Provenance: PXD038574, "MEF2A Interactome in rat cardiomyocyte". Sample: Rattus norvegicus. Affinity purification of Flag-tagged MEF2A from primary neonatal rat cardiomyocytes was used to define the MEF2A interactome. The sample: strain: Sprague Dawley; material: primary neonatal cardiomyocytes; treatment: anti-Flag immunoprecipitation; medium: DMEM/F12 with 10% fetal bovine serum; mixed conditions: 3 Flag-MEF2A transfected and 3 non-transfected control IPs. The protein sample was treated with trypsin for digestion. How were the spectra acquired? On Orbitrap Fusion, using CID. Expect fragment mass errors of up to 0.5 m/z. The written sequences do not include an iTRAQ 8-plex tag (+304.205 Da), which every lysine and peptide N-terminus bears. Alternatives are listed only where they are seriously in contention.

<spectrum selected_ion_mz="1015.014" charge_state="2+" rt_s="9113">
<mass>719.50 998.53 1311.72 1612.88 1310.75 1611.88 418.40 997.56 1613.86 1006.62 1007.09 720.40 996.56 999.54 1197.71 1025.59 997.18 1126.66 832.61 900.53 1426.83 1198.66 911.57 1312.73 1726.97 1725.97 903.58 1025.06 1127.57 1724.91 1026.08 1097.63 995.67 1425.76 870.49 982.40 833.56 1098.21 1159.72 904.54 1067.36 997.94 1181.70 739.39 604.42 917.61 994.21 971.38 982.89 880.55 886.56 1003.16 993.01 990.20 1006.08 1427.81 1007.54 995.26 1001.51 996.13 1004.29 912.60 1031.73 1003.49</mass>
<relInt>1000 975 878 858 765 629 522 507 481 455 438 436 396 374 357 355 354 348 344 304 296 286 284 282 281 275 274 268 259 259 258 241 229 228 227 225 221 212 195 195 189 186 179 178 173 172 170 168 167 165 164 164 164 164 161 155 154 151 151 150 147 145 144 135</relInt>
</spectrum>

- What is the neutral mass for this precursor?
  Result 2028.013 Da; calc: (m/z − 1.00728) × 2.

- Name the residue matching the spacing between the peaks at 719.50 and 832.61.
  The residue mass of leucine or isoleucine (L/I) is 113.08, which matches the gap of 113.11.

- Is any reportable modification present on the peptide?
  No.

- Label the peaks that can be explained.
  739.39: y6, 870.49: y7, 998.53: y8, 1126.66: y9, 1197.71: y10, 1310.75: y11, 1425.76: y12, 1611.88: y13, 418.40: b1, 604.42: b2, 719.50: b3, 832.61: b4, 903.58: b5, 1031.73: b6, 1159.72: b7, 886.56: b5-NH3, 1006.08: p-H2O 2+, 720.40: b3 M+1, 833.56: b4 M+1, 904.54: b5 M+1, 999.54: y8 M+1, 1127.57: y9 M+1, 1198.66: y10 M+1

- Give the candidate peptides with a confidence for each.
  IWDLAQQMSLNSYR
ID confidence: 0.99
Runners-up: none found

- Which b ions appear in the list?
  b1, b2, b3, b4, b5, b6 and b7.

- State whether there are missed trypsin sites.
  Zero.

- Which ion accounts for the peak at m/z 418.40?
  For m/z 418.40, the assignment is b1: the first residue (I), charge 1+.